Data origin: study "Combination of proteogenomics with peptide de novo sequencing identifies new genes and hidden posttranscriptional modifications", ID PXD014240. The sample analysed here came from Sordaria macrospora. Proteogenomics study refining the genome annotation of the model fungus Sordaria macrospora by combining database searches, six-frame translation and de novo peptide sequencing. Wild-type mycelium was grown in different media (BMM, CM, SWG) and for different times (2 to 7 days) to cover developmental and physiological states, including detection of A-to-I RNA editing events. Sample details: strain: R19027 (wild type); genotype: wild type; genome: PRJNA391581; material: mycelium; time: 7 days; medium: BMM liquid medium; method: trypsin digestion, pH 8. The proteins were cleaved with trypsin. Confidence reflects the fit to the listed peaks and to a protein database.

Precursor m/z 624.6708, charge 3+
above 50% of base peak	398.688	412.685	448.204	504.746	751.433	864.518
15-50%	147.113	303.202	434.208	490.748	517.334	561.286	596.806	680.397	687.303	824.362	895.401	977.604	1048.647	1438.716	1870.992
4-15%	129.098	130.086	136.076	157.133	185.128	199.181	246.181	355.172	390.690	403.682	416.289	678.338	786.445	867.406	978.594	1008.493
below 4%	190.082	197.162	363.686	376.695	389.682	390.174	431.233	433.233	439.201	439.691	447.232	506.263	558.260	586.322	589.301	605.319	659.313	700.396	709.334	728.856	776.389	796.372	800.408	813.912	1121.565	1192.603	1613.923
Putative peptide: DGQTREHALLAYTLGVK (prob. 99%)
Chemical formula: C82H134N24O26
Calculated monoisotopic mass: 1870.9901 Da
Matched intensity: 76%
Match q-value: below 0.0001
From protein: Elongation factor 1-alpha (TEF, Q09069)
Protein positions: 131-147
Organism: Sordaria macrospora
Observed mass: 1870.991 Da
Order taken from the database: D1-Q3, T4-R5
Matched peaks: y1+ = 147.113, y2+ = 246.181, y3+ = 303.202, y4+ = 416.289, y5+ = 517.334, y6+ = 680.397, y7+ = 751.433, y8+ = 864.518, y9+ = 977.604, y10+ = 1048.647, y14++ = 786.445, b5+ = 558.260, b6+ = 687.303, b7+ = 824.362, b7++ = 412.685, b8+ = 895.401, b8++ = 448.204, b9+ = 1008.493, b9++ = 504.746, b10+ = 1121.565, b10++ = 561.286, b11+ = 1192.603, b11++ = 596.806, b12++ = 678.338, b13++ = 728.856, b15++ = 813.912, y1-NH3+ = 130.086, b7-H2O++ = 403.682, b8-H2O++ = 439.201, b8-NH3++ = 439.691, b13-H2O+ = 1438.716, a6+ = 659.313, a7+ = 796.372, a8+ = 867.406, int AL-CO = 157.133, int AL = 185.128, immonium Y = 136.076